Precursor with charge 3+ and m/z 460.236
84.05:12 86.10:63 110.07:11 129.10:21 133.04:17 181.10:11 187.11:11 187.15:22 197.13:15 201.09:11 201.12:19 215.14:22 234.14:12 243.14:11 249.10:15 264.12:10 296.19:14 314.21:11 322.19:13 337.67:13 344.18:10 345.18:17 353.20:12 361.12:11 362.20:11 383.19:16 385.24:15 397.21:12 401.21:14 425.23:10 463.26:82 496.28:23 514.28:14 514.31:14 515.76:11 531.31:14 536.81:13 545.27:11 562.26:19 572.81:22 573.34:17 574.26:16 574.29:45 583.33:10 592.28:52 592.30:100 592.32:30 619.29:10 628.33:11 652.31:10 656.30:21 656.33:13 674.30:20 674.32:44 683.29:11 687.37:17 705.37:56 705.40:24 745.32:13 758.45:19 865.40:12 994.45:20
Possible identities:
#1 ITVAEC[Carbamidomethyl]IETQSK (very strong)
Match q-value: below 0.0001 | Precursor neutral mass: 1377.686 Da | Order not fixed by the main ion series: I1-T2, S11-K12
Annotation: 234.14 [y2+], 362.20 [y3+], 463.26 [y4+], 592.30 [y5+], 705.37 [y6+], 353.20 [y6++], 865.40 [y7+], 994.45 [y8+], 215.14 [b2+], 314.21 [b3+], 385.24 [b4+], 674.32 [b6+], 129.10 [y1-H2O+], 345.18 [y3-NH3+], 574.29 [y5-H2O+], 687.37 [y6-H2O+], 344.18 [y6-H2O++], 574.26 [y10-NH3++], 197.13 [b2-H2O+], 496.28 [b5-H2O+], 656.30 [b6-H2O+], 187.15 [a2+], 201.09 [int. AE], 201.12 [int. TV], 361.12 [int. AEC[Carbamidomethyl]], 86.10 [L/I immonium], 133.04 [C(cam) immonium]

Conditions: Origin (species): Homo sapiens. Deep single-shot proteome profiling of a human induced pluripotent stem cell line using a two-meter monolithic silica C18 capillary column without prefractionation. There are no experimental groups; runs appear to be repeated analyses of three samples. Experimental condition: strain: 585A1 induced pluripotent stem cell line; material: cells. Protease: trypsin. Mass spectrometer used: TripleTOF 5600.